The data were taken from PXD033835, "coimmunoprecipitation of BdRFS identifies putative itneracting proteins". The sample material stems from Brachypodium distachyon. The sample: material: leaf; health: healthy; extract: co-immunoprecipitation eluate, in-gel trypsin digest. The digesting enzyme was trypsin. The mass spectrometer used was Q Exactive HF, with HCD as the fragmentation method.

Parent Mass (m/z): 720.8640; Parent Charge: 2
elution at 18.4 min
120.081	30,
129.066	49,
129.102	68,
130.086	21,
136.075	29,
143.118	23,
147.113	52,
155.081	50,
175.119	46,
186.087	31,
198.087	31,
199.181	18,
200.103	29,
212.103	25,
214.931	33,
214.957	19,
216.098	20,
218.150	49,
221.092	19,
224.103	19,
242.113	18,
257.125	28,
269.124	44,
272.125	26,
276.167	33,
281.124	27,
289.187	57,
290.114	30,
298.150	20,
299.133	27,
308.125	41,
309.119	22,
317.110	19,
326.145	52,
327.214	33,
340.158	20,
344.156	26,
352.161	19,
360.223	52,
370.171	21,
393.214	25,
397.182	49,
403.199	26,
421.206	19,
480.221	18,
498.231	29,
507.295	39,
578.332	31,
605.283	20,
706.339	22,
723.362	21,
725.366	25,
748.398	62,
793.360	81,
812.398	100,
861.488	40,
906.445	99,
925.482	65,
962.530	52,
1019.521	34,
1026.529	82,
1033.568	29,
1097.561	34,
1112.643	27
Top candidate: AGAGSATLSM[+15.9949]AFAAAK
Confidence: 0.99
Modifications: oxidation on M10
Precursor mass error: +3.9 ppm
Share of listed intensity explained: 53%
From protein: Malate dehydrogenase (LOC100841882, A0A0Q3GPP4)
Species: Brachypodium distachyon
Neutral mass: 1439.713 Da
Labelled peaks:
120.081,Imm-F
129.066,b2
129.102,y1-18
130.086,y1-17
147.113,y1
186.087,internal GAG
198.087,internal AGS-18
200.103,b3
216.098,internal AGS
218.150,y2
257.125,b4
289.187,y3
326.145,b5-18
344.156,b5
360.223,y4
397.182,b6-18
498.231,b7-18
507.295,y5
578.332,y6
725.366,y7
748.398,y8-64
812.398,y8
861.488,y9-64
925.482,y9
962.530,y10-64
1026.529,y10
1033.568,y11-64
1097.561,y11